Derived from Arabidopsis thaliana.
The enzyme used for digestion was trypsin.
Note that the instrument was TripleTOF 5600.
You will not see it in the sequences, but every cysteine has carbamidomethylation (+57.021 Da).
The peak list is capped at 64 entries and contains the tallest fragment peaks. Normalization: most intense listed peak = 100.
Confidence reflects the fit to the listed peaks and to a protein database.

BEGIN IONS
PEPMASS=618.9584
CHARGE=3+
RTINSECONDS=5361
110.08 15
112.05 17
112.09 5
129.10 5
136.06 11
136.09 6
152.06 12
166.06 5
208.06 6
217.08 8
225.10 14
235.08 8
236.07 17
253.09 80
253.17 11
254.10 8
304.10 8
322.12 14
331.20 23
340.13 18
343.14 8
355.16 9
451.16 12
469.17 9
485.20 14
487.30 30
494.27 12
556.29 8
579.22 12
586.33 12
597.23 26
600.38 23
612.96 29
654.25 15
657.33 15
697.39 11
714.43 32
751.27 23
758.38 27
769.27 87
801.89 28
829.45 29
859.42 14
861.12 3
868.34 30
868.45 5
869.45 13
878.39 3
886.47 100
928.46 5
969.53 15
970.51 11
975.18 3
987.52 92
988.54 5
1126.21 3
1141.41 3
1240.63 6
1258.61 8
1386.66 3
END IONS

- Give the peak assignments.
  331.20	y3
487.30	y4
600.38	y5
714.43	y6
829.45	y7
886.47	y8
987.52	y9
494.27	y9 2+
758.38	y14 2+
801.89	y15 2+
253.09	b2
340.13	b3
469.17	b4
597.23	b5
654.25	b6
769.27	b7
868.34	b8
485.20	b9 2+
129.10	y1-H2O
697.39	y6-NH3
868.45	y8-H2O
869.45	y8-NH3
969.53	y9-H2O
970.51	y9-NH3
1240.63	y12-H2O
322.12	b3-H2O
451.16	b4-H2O
579.22	b5-H2O
751.27	b7-H2O
225.10	a2
612.96	prec-H2O 3+

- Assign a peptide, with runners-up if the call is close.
  * DHSEQGDVTGDNIRPSK (confidence 99%)

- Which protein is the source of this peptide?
  Uncharacterized protein At3g17160 (At3g17160, Q84W99), residues 148 to 164; the same sequence is also encoded elsewhere (other genes: 1).

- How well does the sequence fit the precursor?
  Calculated m/z 618.9574 implies an error of +1.6 ppm.